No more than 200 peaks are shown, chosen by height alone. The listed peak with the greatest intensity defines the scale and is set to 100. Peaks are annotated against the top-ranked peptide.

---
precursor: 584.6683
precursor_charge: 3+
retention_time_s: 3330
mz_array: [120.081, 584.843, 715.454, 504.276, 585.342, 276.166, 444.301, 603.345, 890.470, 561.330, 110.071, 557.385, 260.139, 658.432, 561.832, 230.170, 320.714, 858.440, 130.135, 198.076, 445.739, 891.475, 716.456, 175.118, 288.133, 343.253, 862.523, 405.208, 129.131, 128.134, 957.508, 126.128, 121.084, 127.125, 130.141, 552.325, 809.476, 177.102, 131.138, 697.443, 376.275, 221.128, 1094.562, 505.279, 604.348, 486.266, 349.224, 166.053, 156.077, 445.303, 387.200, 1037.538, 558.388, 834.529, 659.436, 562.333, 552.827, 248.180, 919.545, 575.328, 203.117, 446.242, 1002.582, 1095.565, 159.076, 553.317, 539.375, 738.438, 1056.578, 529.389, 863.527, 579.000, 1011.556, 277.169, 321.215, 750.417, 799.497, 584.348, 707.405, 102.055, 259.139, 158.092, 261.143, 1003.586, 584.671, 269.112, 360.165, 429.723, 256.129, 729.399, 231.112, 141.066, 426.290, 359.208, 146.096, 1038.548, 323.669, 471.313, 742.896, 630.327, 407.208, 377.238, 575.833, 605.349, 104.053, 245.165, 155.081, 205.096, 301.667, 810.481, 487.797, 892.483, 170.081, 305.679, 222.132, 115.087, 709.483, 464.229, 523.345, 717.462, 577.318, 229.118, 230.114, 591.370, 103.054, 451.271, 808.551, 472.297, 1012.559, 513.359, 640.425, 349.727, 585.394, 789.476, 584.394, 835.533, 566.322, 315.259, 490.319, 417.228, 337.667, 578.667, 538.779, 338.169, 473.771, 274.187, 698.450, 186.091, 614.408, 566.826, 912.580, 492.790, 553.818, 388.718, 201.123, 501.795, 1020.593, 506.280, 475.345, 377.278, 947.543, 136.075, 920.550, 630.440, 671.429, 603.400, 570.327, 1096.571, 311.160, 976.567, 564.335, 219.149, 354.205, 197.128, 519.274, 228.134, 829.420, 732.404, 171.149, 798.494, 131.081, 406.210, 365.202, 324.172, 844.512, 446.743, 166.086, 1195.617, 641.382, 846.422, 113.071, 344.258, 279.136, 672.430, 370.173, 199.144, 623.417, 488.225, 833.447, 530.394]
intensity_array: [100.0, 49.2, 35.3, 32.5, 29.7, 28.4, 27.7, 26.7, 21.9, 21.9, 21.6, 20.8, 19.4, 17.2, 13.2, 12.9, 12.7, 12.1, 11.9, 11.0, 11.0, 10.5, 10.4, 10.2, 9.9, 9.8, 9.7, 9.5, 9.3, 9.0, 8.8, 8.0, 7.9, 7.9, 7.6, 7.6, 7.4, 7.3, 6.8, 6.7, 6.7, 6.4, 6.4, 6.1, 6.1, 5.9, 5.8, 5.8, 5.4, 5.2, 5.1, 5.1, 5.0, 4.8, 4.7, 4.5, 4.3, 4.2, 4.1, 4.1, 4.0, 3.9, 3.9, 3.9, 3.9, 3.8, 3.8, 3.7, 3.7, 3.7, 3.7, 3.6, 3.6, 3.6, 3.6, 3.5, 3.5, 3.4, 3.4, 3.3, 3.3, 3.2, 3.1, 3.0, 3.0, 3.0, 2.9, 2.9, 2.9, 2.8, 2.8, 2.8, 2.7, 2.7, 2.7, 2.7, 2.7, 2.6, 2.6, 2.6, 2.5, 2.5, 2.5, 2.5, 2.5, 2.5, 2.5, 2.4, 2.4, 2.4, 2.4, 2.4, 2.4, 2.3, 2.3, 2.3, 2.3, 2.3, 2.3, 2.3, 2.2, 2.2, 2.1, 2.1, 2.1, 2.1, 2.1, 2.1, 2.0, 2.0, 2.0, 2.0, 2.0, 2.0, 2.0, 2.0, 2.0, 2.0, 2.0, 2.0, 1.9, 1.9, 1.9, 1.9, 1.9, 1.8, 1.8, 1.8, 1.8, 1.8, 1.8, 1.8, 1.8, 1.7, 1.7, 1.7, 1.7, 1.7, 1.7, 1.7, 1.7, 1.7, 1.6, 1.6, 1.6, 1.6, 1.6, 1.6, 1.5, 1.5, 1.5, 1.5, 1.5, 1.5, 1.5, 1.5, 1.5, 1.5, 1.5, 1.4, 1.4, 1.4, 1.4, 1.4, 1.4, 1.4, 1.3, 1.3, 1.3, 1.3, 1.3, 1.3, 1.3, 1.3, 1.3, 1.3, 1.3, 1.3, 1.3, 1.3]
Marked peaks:
* 175.118 = y_1
* 276.166 = y_2
* 405.208 = y_3
* 504.276 = y_4
* 603.345 = y_5
* 750.417 = y_6
* 833.447 = y_7
* 417.228 = y_7++
* 890.470 = y_8
* 445.739 = y_8++
* 1037.538 = y_9
* 519.274 = y_9++
* 1094.562 = y_10
* 1195.617 = y_11
* 343.253 = b_1
* 444.301 = b_2
* 557.385 = b_3
* 658.432 = b_4
* 715.454 = b_5
* 862.523 = b_6
* 919.545 = b_7
* 1002.582 = b_8
* 158.092 = y_1-NH3
* 259.139 = y_2-NH3
* 387.200 = y_3-H2O
* 486.266 = y_4-H2O
* 732.404 = y_6-H2O
* 538.779 = y_10-H2O++
* 426.290 = b_2-H2O
* 539.375 = b_3-H2O
* 640.425 = b_4-H2O
* 697.443 = b_5-H2O
* 844.512 = b_6-H2O
* 315.259 = a_1
* 529.389 = a_3
* 630.440 = a_4
* 834.529 = a_6
* 578.667 = prec-H2O+++
* 584.671 = prec+++
* 113.071 = int. GT[Dehydrated]-CO
* 131.081 = int. TG-CO
* 141.066 = int. GT[Dehydrated]
* 159.076 = int. TG
* 171.149 = int. VV-CO
* 177.102 = int. GF-CO
* 199.144 = int. VV
* 201.123 = int. VE-CO
* 203.117 = int. T[Dehydrated]F-CO
* 205.096 = int. GF
* 229.118 = int. VE
* 231.112 = int. T[Dehydrated]F
* 288.133 = int. FGT[Dehydrated]
* 102.055 = imm. E
* 120.081 = imm. F
* 230.170 = intact tag
* 126.128 = tag reporter
* 127.125 = tag reporter
* 128.134 = tag reporter
* 129.131 = tag reporter
* 130.135 = tag reporter
* 130.141 = tag reporter
* 131.138 = tag reporter
* 121.084 = imm. F isotope
* 277.169 = y_2 isotope
* 344.258 = b_1 isotope
* 406.210 = y_3 isotope
* 445.303 = b_2 isotope
* 446.242 = y_8++ isotope
* 446.743 = y_8++ 2nd isotope
* 505.279 = y_4 isotope
* 506.280 = y_4 2nd isotope
* 530.394 = a_3 isotope
* 558.388 = b_3 isotope
* 579.000 = prec-H2O+++ isotope
* 604.348 = y_5 isotope
* 605.349 = y_5 2nd isotope
* 659.436 = b_4 isotope
* 698.450 = b_5-H2O isotope
* 716.456 = b_5 isotope
* 717.462 = b_5 2nd isotope
* 835.533 = a_6 isotope
* 863.527 = b_6 isotope
* 891.475 = y_8 isotope
* 892.483 = y_8 2nd isotope
* 920.550 = b_7 isotope
* 1003.586 = b_8 isotope
* 1038.548 = y_9 isotope
* 1095.565 = y_10 isotope
* 1096.571 = y_10 2nd isotope
Assignment: [TMT6plex]-LTLTGFGT[Dehydrated]FVVETR (fairly high)
Modified residues: a TMT 6/10/11-plex tag on the N-terminus and dehydration on T8 | Chemical formula: C79[13C]4H131N18[15N]O22 | Calculated monoisotopic mass: 1750.9821 Da | Precursor mass error: +0.6 ppm | Share of listed intensity explained: 59% | Cleavages seen: 13 of 13 | Organism: Oceanidesulfovibrio marinus | Measured neutral mass: 1750.983 Da

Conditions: Origin (species): Oceanidesulfovibrio marinus. Experimental condition: run type: fraction series; strain: CS1; material: cells. Enzyme used for proteolysis: trypsin. Instrument and fragmentation method: Q Exactive Plus, HCD.